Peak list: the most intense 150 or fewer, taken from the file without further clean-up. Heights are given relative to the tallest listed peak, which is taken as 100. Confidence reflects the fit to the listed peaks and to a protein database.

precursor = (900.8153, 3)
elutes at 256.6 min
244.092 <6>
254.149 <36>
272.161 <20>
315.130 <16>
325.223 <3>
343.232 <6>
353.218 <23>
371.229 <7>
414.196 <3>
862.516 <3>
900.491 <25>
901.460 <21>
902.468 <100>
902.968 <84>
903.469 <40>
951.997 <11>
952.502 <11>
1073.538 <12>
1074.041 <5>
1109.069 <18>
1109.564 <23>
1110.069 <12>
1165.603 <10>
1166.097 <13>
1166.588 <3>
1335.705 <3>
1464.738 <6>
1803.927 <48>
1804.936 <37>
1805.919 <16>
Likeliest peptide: VATVIADQVPELEMQDVFEKLVAR, fairly confident
Calculated mass: 2699.4204 Da
Backbone bonds with an ion: 9 of 23
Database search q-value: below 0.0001
Organism: Pseudomonas putida
Observed mass: 2699.424 Da
Order not shown by the fragments: V1-T3, D7-Q8, P10-L12, M14-V17, F18-R24
What each peak is:
y15++ 902.468
y15++ isotope 902.968
y15+ 1803.927
y15++ 2nd isotope 903.469
y15+ isotope 1804.936
b3-H2O+ 254.149
y19++ isotope 1109.564
b4-H2O+ 353.218
b3+ 272.161
y19++ 1109.069
int. ADQ 315.130
y20++ isotope 1166.097
y19++ 2nd isotope 1110.069
y18++ 1073.538
y16++ 951.997
y16++ isotope 952.502
y20++ 1165.603
b4+ 371.229
int. DQ 244.092
y12+ 1464.738
a4+ 343.232
y18++ isotope 1074.041
int. ADQV 414.196
y11+ 1335.705
y7+ 862.516

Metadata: Sample origin: Pseudomonas putida KT2440. The study asks how loss of the tRNA pseudouridine synthases TruA or RluA changes the proteome of Pseudomonas putida, in relation to an elevated mutation frequency. Wild-type, truA deletion and rluA deletion strains were grown in three independent cultures each to mid-log phase and compared by label-free whole-cell proteomics. Sample conditions: strain: PaW85 (KT2440 isogenic); material: whole cells; genotype: wild type; medium: M9 glucose + casamino acids; time: mid-log phase. Proteins were subjected to digestion with trypsin. Spectra were acquired on LTQ Orbitrap XL.